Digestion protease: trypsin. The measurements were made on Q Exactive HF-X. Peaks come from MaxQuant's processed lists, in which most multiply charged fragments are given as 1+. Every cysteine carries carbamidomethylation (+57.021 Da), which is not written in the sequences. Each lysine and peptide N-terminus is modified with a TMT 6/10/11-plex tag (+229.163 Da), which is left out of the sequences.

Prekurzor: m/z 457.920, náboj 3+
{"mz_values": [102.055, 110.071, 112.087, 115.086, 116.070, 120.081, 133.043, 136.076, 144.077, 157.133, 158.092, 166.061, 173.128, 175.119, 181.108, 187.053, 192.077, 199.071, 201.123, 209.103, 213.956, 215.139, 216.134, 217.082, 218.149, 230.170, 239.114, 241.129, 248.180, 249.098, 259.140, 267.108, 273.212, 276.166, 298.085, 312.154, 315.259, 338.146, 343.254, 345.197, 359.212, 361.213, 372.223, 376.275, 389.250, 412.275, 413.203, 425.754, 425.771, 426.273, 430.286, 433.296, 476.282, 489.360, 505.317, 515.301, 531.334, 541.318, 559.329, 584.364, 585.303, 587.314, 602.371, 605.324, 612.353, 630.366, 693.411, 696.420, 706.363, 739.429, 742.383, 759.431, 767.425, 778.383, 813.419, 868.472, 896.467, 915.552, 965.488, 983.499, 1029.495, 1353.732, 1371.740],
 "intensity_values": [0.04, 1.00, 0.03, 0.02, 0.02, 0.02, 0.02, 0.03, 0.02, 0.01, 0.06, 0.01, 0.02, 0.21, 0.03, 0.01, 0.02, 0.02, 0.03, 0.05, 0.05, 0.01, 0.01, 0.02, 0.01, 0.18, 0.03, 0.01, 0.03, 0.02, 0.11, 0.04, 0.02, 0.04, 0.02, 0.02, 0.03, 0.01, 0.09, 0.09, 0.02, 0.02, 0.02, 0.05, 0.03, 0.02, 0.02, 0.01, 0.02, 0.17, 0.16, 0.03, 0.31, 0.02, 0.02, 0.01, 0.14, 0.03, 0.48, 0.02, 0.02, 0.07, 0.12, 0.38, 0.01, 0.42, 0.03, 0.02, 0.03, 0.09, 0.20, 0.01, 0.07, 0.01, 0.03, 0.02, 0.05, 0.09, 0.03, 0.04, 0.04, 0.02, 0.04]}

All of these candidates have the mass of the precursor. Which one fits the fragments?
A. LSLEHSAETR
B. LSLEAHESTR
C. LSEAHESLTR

Candidate C, LSEAHESLTR.

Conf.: 99%
Peak assignments:
175.12 y1
276.17 y2
389.25 y3
476.28 y4
605.32 y5
742.38 y6
813.42 y7
1029.50 y9
343.25 b1
430.29 b2
559.33 b3
630.37 b4
767.43 b5
896.47 b6
983.50 b7
158.09 y1-NH3
259.14 y2-NH3
372.22 y3-NH3
587.31 y5-H2O
412.28 b2-H2O
541.32 b3-H2O
612.35 b4-H2O
965.49 b7-H2O
315.26 a1
531.33 a3
602.37 a4
739.43 a5
868.47 a6
1371.74 prec
173.13 internal SL-CO
181.11 internal AH-CO
199.07 internal SE-H2O
201.12 internal SL
209.10 internal AH
215.14 internal LT
217.08 internal SE
239.11 internal HE-CO
249.10 internal HE-H2O
267.11 internal HE
338.15 internal EAH
102.06 imm(E)
110.07 imm(H)
112.09 imm(R-NH3)
230.17 tag ion